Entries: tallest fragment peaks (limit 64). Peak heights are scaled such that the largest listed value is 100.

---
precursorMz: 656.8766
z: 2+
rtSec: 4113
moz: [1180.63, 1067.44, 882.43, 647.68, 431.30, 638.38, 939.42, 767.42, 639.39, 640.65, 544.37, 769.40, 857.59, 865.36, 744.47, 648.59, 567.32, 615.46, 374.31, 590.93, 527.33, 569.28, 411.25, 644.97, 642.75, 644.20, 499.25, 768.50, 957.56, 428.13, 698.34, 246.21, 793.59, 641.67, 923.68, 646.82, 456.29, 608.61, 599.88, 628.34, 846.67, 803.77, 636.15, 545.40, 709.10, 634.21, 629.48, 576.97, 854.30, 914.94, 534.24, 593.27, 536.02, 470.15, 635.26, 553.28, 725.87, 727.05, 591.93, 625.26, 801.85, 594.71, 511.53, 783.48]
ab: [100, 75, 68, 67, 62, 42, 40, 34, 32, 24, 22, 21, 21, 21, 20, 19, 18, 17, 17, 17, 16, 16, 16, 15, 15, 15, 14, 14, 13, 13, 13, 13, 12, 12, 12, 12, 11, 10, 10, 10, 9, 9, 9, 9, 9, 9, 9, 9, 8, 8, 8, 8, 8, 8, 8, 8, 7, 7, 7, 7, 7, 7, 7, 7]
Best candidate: VNEIIEAIGKLN, probability 0.99
Modifications: none; Chemical formula: C58H101N15O19; Theoretical neutral mass: 1311.7398 Da; Precursor mass error: -0.9 ppm; Cleavages seen: 8 of 11; Observed mass: 1311.739 Da
Labelled peaks: 246.21 (y2) | 374.31 (y3) | 428.13 (a4) | 431.30 (y4) | 456.29 (b4) | 527.33 (y5-17) | 544.37 (y5) | 545.40 (y5 iso1) | 569.28 (b5) | 615.46 (y6) | 647.68 (prec-18^2) | 698.34 (b6) | 744.47 (y7) | 769.40 (b7) | 857.59 (y8) | 865.36 (b8-17) | 882.43 (b8) | 939.42 (b9) | 1067.44 (b10) | 1180.63 (b11)

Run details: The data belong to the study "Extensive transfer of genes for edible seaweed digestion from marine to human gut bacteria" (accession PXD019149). Taxon: Bacteroides thetaiotaomicron. The sample: strain: 3731. The digesting enzyme was trypsin. Spectra were acquired by CID fragmentation; the instrument was LTQ Orbitrap Classic. Expect fragment mass errors of up to 0.5 m/z.